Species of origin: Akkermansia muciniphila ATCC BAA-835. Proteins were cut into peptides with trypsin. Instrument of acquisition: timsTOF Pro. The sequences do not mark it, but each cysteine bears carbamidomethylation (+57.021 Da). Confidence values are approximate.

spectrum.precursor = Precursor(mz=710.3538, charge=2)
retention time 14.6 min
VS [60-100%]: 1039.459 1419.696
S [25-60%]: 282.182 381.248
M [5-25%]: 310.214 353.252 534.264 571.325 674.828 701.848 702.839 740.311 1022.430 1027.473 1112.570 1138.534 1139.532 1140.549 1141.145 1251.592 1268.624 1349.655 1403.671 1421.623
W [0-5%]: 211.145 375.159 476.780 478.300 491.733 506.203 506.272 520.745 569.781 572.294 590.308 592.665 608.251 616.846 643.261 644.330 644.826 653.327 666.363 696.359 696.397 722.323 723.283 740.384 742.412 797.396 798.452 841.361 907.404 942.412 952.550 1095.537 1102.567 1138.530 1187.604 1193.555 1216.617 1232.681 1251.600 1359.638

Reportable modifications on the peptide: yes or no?
No, none to report.

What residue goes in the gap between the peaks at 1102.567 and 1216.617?
It works out to 114.050, which fits asparagine (N) (residue mass 114.043).

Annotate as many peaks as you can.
{"375.159": "y4", "506.203": "y5 +M", "643.261": "y6 +H", "740.311": "y7 +P", "841.361": "y8 +T", "942.412": "y9 +T", "1039.459": "y10 +P", "1138.530": "y11 +V", "1251.600": "y12 +L", "674.828": "y13 2+ +P", "282.182": "b3 +APL", "381.248": "b4 +V", "478.300": "b5 +P", "1102.567": "b11", "1216.617": "b12 +N", "644.330": "b13 2+ +A", "723.283": "y7-NH3", "1022.430": "y10-NH3", "353.252": "a4", "701.848": "parent-NH3 2+", "1419.696": "parent", "211.145": "internal-PL", "310.214": "internal-PLV", "534.264": "internal-PTTPH"}

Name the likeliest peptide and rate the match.
1. APLVPTTPHMGNAN (confident, 99%)

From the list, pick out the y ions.
y4, y5, y6, y7, y8, y9, y10, y11, y12 and y13.

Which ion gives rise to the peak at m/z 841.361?
Ion y8 is the peak at m/z 841.361: the last 8 residues (TPHMGNAN), charge 1+.

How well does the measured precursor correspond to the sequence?
The error is -3.2 ppm relative to the theoretical m/z of 710.3561.

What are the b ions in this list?
b3, b4, b5, b11, b12 and b13.